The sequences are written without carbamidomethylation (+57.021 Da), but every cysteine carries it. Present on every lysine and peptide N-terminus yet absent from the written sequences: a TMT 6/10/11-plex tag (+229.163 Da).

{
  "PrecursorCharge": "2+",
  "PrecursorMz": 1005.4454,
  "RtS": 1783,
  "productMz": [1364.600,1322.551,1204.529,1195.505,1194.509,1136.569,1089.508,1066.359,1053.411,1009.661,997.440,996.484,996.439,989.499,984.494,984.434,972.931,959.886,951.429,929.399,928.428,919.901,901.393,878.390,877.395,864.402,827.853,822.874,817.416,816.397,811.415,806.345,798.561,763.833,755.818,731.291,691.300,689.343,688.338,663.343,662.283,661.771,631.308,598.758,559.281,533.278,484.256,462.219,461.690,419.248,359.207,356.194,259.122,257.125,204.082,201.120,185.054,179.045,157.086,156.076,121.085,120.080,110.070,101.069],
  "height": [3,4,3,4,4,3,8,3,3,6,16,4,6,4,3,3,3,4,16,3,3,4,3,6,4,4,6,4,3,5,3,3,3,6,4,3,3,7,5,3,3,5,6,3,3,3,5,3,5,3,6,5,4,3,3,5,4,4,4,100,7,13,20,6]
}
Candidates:
1. EAESCDCLQGFQVTH: confident, 99%
Modifications: only the fixed ones
Molecular formula: C80[13C]4H129N22[15N]O30S2
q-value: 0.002
Termini: one end was not made by the enzyme
Order not fixed by the main ion series: A2-E3, S4-C5, C7-L8
Annotation: 101.07 (immonium Q); 110.07 (immonium H); 120.08 (immonium F); 156.08 (y_1); 201.12 (int(VT)); 257.13 (y_2); 356.19 (y_3); 359.21 (b_1); 484.26 (y_4); 559.28 (b_3); 631.31 (y_5); 688.34 (y_6); 806.35 (b_5); 816.40 (y_7); 996.44 (parent-H2O^2); 1089.51 (y_9); 1194.51 (b_8); 1195.51 (b_8 isotope); 1204.53 (y_10); 1322.55 (b_9)

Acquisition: The digestion used trypsin.